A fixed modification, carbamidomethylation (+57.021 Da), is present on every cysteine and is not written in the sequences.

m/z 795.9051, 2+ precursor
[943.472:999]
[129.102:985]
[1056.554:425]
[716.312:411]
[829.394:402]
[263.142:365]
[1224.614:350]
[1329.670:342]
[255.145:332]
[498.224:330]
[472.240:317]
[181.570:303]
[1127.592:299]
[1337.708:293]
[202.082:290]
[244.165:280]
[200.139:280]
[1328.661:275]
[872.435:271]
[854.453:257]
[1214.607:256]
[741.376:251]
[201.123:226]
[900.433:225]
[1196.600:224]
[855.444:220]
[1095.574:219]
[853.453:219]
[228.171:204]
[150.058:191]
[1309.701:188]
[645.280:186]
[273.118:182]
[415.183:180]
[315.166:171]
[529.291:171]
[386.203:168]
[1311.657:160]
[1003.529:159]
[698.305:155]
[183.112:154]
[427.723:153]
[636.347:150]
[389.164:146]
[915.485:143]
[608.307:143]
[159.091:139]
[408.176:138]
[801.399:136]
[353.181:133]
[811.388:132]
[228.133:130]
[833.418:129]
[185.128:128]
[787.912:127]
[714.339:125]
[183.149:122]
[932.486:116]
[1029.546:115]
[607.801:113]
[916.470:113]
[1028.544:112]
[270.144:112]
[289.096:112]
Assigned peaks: 150.058 y1; 263.142 y2; 228.171 b2; 872.435 b8; 943.472 b9; 472.240 b9 2+; 1056.554 b10; 1127.592 b11; 1328.661 b13; 273.118 int(ASN); 315.166 int(SNL); 386.203 int(LASN); 415.183 int(PSTE); 1329.670 b13 M+1
Best candidate: KVPSTETEALASNLM
Probability: 99%
Alternative assignments: n/a
Elemental formula: C67H115N17O25S | Cleavages seen: 7 of 14 | Source protein: Rab GDP dissociation inhibitor alpha (GDI1, P31150) | Residues: 118-132 | Protein's organism: Homo sapiens | Measured neutral mass: 1589.796 Da | Specificity: one end was not made by the enzyme | Stretches of unproven order: K1-V2, P3-E8, S12-N13

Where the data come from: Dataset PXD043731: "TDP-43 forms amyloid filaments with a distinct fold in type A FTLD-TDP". Organism(s): Homo sapiens. Digestion protease: chymotrypsin. Acquisition: HCD on Orbitrap Eclipse.